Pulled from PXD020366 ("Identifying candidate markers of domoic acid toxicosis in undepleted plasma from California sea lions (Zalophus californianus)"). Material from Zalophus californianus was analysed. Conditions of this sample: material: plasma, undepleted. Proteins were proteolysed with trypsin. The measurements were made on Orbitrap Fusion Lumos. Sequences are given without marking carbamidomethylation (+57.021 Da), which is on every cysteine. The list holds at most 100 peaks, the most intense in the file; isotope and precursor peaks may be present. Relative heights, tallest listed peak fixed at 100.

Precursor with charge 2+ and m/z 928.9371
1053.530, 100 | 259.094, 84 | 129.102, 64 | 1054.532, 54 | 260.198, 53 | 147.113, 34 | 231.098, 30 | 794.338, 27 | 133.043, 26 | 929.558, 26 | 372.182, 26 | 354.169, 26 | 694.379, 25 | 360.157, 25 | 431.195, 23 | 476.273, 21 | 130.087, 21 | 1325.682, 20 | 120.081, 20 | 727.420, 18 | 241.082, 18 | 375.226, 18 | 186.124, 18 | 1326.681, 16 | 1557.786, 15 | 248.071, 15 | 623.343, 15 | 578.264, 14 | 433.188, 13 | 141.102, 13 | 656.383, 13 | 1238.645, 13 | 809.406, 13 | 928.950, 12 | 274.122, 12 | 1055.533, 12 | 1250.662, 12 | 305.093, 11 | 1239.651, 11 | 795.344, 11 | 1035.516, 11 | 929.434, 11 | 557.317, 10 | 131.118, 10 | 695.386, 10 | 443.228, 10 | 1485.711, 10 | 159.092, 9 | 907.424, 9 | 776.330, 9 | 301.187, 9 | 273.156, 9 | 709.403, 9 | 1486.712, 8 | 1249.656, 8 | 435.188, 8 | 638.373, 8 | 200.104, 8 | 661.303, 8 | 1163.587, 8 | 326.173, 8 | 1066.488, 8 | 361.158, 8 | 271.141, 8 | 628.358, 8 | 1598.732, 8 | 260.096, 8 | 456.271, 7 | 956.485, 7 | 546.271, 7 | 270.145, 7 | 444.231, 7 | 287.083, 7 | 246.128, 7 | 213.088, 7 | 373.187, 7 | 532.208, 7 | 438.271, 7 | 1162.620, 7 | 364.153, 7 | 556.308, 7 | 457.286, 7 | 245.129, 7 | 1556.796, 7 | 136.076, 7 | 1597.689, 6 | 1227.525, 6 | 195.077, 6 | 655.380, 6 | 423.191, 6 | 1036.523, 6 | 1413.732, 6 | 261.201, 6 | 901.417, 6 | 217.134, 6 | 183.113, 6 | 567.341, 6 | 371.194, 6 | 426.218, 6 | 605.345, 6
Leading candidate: EELCSGKPFDAFTDLK
ID confidence: 99%
Also possible: none
Mods: only the fixed ones
Calculated monoisotopic mass: 1855.8662 Da
Precursor mass error: -3.5 ppm
Intensity explained: 70%
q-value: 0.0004
From protein: Vitronectin (VTN, A0A6J2FMH5)
Location: 145-160
Taxon: Zalophus californianus
Neutral mass: 1855.860 Da
Residues the ladder does not order: G6-K7
Assignments:
  1053.53 y9
  259.09 b2
  129.10 y1-H2O
  1054.53 y9 isotope
  260.20 y2
  147.11 y1
  231.10 a2
  133.04 Imm-C(cam)
  372.18 b3
  354.17 b3-H2O
  694.38 y6
  360.16 int PFD
  431.20 int PFDA
  476.27 y4
  130.09 y1-NH3
  1325.68 y12
  120.08 Imm-F
  241.08 b2-H2O
  375.23 y3
  186.12 int GK
  1326.68 y12 isotope
  248.07 int CS
  623.34 y5
  578.26 int PFDAF
  433.19 int CSGK
  1238.65 y11
  809.41 y7
  928.95 p++
  274.12 int LC
  1055.53 y9 2nd isotope
  305.09 int CSG
  1239.65 y11 isotope
  1035.52 y9-H2O
  695.39 y6 isotope
  1485.71 y13
  273.16 int SGK
  1486.71 y13 isotope
  435.19 int DAFT
  361.16 int LCS
  260.10 b2 isotope
  956.49 y8
  287.08 int CSG-H2O
  246.13 int LC-CO
  373.19 b3 isotope
  532.21 b4
  364.15 int FTD
  245.13 int PF
  1597.69 b14
  1036.52 y9-H2O isotope
  261.20 y2 isotope
  901.42 b8
  217.13 int PF-CO